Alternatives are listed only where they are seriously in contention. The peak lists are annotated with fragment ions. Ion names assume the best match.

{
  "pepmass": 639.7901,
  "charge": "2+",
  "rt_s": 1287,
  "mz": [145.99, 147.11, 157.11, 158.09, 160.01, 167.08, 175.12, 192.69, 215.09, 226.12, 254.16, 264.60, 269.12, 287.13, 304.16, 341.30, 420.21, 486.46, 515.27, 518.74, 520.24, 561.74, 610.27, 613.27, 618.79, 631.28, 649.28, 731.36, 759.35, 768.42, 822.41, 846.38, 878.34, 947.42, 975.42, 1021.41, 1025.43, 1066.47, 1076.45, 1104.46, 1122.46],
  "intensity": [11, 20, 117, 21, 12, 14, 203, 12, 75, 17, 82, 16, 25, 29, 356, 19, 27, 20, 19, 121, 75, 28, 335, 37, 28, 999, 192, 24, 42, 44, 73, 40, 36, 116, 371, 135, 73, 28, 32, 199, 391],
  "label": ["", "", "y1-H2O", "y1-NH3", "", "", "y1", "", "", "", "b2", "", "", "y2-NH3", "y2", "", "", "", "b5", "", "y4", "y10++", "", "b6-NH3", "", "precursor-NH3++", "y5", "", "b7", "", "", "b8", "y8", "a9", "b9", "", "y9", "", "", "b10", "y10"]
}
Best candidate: RPFGGDESEER (99%)
Modified residues: none | Calculated mass: 1277.5636 Da | Precursor error: +1.6 ppm | Cleavages seen: 9 of 10 | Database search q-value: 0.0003 | Residues the ladder does not order: none

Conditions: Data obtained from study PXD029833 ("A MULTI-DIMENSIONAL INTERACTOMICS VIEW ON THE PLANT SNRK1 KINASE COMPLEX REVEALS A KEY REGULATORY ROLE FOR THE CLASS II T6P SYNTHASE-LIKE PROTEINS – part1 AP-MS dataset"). The specimen is from Arabidopsis thaliana. Protein cleavage by trypsin.